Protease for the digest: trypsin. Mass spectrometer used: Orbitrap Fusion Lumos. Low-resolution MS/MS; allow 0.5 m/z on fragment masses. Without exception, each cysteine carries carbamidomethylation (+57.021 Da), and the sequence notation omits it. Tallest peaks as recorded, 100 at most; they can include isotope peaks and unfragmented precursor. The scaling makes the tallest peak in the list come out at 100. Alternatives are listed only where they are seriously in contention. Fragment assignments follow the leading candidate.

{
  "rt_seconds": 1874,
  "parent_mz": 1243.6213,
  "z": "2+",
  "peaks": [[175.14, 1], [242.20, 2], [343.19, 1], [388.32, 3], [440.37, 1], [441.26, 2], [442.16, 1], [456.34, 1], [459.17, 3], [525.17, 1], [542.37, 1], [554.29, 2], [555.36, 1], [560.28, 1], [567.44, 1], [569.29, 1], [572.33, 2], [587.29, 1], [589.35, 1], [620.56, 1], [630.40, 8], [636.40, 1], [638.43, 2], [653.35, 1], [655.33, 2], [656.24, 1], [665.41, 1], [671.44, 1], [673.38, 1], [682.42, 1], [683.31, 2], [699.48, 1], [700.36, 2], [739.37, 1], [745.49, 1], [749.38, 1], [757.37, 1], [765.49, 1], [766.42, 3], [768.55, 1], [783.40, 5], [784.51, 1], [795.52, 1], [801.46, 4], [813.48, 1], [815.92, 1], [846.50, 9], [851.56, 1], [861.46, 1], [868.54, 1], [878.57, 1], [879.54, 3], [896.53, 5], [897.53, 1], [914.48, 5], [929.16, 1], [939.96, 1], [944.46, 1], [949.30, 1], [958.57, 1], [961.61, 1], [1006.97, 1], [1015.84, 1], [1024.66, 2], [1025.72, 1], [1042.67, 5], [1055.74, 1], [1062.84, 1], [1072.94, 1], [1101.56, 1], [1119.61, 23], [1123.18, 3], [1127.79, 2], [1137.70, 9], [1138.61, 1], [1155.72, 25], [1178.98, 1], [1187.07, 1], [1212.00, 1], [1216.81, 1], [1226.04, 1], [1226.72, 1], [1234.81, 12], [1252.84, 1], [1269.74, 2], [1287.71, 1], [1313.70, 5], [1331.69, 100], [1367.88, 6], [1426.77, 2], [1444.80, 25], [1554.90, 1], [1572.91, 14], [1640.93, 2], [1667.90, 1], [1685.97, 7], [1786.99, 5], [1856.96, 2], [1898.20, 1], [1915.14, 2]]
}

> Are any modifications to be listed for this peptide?
None to report.

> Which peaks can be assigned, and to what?
y(4) at 388.32, y(6) +LE at 630.40, y(8) +TD at 846.50, y(11) +GTD at 1119.61, y(13) +PD at 1331.69, y(14) +I at 1444.80, y(15) +K at 1572.91, y(16) +L at 1685.97, y(17) +T at 1786.99, y(21)^2 at 1123.18, b(5) at 572.33, b(6) +Q at 700.36, b(7) +T at 801.46, b(8) +L at 914.48, b(9) +K at 1042.67, b(10) +I at 1155.72, b(12) +PD at 1367.88, y(13)-18 at 1313.70, b(7)-18 at 783.40, b(8)-18 at 896.53, b(9)-18 at 1024.66, b(10)-18 at 1137.70, a(10) at 1127.79, b(9)-18 13C at 1025.72

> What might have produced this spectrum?
IQTNDQTLKIPDGTDTDLEAAAR [confident]

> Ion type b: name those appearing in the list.
b5, b6, b7, b8, b9, b10 and b12.

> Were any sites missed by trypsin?
1 left uncut: after K9.

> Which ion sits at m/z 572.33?
Assignment for m/z 572.33: b(5), i.e. the first 5 residues (IQTND), charge 1+.